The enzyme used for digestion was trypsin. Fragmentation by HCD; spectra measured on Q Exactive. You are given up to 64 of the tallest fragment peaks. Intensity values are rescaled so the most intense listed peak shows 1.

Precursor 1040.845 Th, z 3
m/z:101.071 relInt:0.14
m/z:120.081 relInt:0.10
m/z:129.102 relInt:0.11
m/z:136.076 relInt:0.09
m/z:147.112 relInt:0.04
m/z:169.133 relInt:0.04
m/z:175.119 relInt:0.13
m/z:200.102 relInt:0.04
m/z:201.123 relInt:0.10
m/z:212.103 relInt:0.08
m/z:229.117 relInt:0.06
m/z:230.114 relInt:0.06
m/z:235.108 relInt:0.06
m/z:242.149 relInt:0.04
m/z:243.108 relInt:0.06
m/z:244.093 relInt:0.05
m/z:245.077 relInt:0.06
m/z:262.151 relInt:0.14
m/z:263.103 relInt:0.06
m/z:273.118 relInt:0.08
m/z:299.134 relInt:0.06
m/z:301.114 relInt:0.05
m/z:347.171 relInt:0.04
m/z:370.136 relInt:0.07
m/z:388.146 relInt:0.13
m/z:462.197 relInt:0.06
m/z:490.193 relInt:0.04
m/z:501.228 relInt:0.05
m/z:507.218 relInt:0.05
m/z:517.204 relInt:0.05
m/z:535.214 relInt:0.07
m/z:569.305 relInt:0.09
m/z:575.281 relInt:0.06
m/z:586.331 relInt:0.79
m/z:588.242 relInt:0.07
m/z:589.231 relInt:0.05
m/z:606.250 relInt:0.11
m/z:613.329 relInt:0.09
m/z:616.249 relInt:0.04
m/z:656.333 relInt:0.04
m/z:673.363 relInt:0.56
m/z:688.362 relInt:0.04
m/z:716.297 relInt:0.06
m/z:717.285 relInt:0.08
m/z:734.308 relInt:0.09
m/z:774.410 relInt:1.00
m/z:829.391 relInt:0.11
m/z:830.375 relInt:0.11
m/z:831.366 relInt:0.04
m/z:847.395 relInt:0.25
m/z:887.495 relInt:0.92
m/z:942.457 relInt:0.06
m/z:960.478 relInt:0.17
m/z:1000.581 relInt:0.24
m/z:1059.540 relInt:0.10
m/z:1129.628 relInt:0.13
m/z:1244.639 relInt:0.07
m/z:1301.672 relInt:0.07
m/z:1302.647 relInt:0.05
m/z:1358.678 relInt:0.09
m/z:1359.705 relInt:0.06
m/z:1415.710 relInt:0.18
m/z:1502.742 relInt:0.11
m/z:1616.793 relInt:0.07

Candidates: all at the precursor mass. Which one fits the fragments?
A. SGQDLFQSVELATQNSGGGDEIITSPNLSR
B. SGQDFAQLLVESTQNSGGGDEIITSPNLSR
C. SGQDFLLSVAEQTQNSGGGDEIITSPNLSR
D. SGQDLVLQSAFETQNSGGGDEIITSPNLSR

Choice B, SGQDFAQLLVESTQNSGGGDEIITSPNLSR. b and y ions that find a matching peak: 17 for A, 22 for B, 17 for C and 17 for D.

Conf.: near certain
Interpreted peaks:
101.07 → Imm-Q
120.08 → Imm-F
175.12 → y1
200.10 → AQ internal
201.12 → LS internal
212.10 → PN internal
229.12 → VE internal
230.11 → TQ internal
235.11 → DF-CO internal
242.15 → QL internal
243.11 → QN internal
244.09 → QD internal
245.08 → DE internal
262.15 → y2
263.10 → DF internal
273.12 → b3
299.13 → SPN internal
301.11 → GQD internal
347.17 → FAQ internal
370.14 → b4-H2O
388.15 → b4
462.20 → QDFA internal
507.22 → a5
517.20 → b5-H2O
535.21 → b5
569.31 → y5-NH3
586.33 → y5
588.24 → b6-H2O
589.23 → b6-NH3
606.25 → b6
656.33 → y6-NH3
673.36 → y6
716.30 → b7-H2O
717.29 → b7-NH3
734.31 → b7
774.41 → y7
829.39 → b8-H2O
830.38 → b8-NH3
847.40 → b8
887.50 → y8
960.48 → b9
1000.58 → y9
1059.54 → b10
1129.63 → y10
1244.64 → y11
1301.67 → y12
1358.68 → y13
1415.71 → y14
1502.74 → y15
1616.79 → y16